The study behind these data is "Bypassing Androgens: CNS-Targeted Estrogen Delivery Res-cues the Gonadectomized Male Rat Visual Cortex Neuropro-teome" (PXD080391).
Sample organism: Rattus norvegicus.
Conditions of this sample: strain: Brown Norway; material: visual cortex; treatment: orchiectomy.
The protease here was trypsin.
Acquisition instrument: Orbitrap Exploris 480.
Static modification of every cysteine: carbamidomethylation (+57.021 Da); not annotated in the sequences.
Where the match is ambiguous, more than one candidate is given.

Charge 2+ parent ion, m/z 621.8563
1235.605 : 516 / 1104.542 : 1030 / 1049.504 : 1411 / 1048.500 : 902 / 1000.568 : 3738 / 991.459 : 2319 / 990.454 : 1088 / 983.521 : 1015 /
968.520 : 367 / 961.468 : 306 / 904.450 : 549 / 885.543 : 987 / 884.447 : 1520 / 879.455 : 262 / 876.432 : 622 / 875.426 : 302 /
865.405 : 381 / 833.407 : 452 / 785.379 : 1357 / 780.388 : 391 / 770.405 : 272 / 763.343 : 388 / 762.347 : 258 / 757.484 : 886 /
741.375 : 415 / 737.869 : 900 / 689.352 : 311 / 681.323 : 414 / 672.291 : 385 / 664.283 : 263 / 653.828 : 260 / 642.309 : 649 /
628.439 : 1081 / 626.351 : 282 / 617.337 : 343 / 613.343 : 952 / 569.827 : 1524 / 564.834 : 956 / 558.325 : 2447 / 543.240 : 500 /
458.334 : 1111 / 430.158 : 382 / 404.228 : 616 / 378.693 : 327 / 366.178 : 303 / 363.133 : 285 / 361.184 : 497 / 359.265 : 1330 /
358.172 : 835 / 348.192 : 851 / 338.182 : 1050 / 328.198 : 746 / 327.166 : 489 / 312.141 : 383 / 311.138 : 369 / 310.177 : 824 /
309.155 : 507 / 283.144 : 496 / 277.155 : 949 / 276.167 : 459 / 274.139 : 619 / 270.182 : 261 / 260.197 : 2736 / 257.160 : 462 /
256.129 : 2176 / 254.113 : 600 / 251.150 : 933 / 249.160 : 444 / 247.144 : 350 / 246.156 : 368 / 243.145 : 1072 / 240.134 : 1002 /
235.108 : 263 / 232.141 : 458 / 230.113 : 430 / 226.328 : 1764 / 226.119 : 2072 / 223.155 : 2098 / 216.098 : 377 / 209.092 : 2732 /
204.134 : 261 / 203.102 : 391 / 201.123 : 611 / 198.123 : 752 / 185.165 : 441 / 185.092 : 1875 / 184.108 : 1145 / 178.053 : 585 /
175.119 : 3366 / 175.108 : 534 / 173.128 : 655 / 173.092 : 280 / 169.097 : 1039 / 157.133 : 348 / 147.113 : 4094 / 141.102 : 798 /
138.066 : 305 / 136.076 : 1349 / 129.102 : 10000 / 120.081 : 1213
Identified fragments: 147.113: y1 +K | 260.197: y2 +L | 359.265: y3 +V | 458.334: y4 +V | 628.439: y6 +GI | 757.484: y7 +E | 885.543: y8 +Q | 1000.568: y9 +D | 564.834: y10++ +K | 243.145: b2 +NK | 358.172: b3 +D | 672.291: b6 +QEG | 785.379: b7 +I | 884.447: b8 +V | 983.521: b9 +V | 129.102: y1-H2O | 226.119: b2-NH3 | 613.343: p-NH3++ | 270.182: int GIV | 430.158: int DQEG
Sequences that fit:
1) NKDQEGIVVLK - 99%
Molecular formula: C54H95N15O18
Error: +0.1 ppm
Cleavages seen: 10 of 10
Apparently also in the isolation window: TTALPAASVSQTDENKAR/3 at m/z 620.65, with 175.119: y1 | 203.102: b2 | 246.156: y2 | 274.139: b3 | 617.337: y5 | 626.351: b7 | 833.407: y7 | 961.468: y8 | 1048.500: y9